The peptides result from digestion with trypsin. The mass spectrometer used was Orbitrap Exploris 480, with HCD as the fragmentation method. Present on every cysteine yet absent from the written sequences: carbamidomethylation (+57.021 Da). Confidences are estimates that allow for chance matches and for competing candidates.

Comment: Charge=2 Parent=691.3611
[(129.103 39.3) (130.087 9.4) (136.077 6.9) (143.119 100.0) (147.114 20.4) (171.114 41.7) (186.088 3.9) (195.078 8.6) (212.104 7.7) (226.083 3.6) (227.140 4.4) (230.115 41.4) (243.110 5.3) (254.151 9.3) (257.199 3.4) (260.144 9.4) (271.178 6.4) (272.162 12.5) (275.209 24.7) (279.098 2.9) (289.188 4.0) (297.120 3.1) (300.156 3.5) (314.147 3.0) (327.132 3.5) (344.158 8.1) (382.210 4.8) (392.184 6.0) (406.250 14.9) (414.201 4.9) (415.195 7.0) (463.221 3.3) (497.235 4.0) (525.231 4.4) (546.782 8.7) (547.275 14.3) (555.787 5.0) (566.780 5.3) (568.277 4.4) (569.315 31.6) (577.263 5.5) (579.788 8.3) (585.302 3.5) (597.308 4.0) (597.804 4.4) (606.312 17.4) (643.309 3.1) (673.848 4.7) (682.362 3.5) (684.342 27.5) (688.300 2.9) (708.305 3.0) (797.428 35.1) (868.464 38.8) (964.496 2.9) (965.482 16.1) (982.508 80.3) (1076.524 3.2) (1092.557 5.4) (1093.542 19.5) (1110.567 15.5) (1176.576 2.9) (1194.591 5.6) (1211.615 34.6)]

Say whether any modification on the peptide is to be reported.
None.

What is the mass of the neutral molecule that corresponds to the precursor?
The calculation (m/z − 1.00728) × 2 returns 1380.708 Da.

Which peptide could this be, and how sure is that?
#1 GITQNALDYMKK [0.99]

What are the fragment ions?
y1-H2O: 129.10
y1-NH3: 130.09
immonium Y: 136.08
a2: 143.12
y1: 147.11
b2: 171.11
int NA: 186.09
int TQ-H2O: 212.10
int TQ: 230.12
int QN: 243.11
b3-H2O: 254.15
y2-H2O: 257.20
int MK: 260.14
b3: 272.16
y2: 275.21
int DY: 279.10
int ALD: 300.16
int QNA: 314.15
int TQN: 344.16
b4-H2O: 382.21
int LDY: 392.18
y3: 406.25
int NALD: 414.20
int TQNA: 415.20
int ALDY: 463.22
b5-NH3: 497.24
y9-H2O 2+: 546.78
y9-NH3 2+: 547.28
y9 2+: 555.79
b6-NH3: 568.28
y4: 569.32
b6: 585.30
y10-H2O 2+: 597.31
y10-NH3 2+: 597.80
y10 2+: 606.31
parent-H2O 2+: 682.36
y5: 684.34
y6: 797.43
y7: 868.46
y8-H2O: 964.50
y8-NH3: 965.48
y8: 982.51
y9-H2O: 1092.56
y9-NH3: 1093.54
y9: 1110.57
y10-NH3: 1194.59
y10: 1211.62

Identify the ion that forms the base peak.
That's a2 at m/z 143.119, in other words the first 2 residues (GI), charge 1+, minus CO.

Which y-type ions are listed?
y1, y2, y3, y4, y5, y6, y7, y8, y9 and y10.

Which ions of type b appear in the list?
b2, b3 and b6.

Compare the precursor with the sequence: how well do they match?
Taking 691.3608 as the calculated m/z, the error equals +0.4 ppm.